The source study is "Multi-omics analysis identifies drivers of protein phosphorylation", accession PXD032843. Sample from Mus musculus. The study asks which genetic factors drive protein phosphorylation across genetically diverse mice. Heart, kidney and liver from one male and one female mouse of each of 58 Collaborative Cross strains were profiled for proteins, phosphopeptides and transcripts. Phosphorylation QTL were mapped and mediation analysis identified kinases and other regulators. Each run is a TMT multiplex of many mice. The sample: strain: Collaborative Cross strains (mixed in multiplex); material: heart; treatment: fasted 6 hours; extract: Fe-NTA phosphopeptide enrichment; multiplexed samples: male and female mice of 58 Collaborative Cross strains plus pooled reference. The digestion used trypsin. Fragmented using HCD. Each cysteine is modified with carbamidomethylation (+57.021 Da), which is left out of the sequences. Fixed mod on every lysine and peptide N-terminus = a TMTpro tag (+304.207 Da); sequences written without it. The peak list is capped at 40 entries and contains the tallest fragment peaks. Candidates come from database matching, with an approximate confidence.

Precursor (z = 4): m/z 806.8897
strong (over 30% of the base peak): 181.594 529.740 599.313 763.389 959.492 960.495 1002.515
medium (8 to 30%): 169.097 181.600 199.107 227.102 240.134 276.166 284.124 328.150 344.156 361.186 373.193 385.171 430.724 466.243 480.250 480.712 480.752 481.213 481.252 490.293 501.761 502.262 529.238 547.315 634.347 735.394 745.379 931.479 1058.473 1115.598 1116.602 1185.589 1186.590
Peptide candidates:
- GQGSEPAAITGGQVGPETPEPPPS[Phospho]PPETR, fairly confident
Mods: phosphorylation on S24; Formula: C129[13C]7H216N35[15N]2O51P; Theoretical neutral mass: 3223.5359 Da; Matched intensity: 69%; Bond coverage: 12 of 28; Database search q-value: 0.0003; Measured neutral mass: 3223.530 Da
Peaks accounted for:
y(2)	276.17
y(4)	502.26
y(5)	599.31
y(8)(2+)	480.71
y(9)(2+)	529.24
b(2)	490.29
b(3)	547.32
b(4)	634.35
b(5)	763.39
b(7)	931.48
b(8)	1002.52
b(9)	1115.60
y(9)-98	959.49
y(9)-98(2+)	480.25
y(11)-98	1185.59
b(5)-18	745.38
a(5)	735.39
PA internal	169.10
TP internal	199.11
EP internal	227.10
PAA internal	240.13
GPE internal	284.12
PET internal	328.15
TGGQ internal	344.16
SEPA internal	385.17
y(9)-98(2+) isotope	480.75
y(9)-98(2+) 2nd isotope	481.25
b(9) isotope	1116.60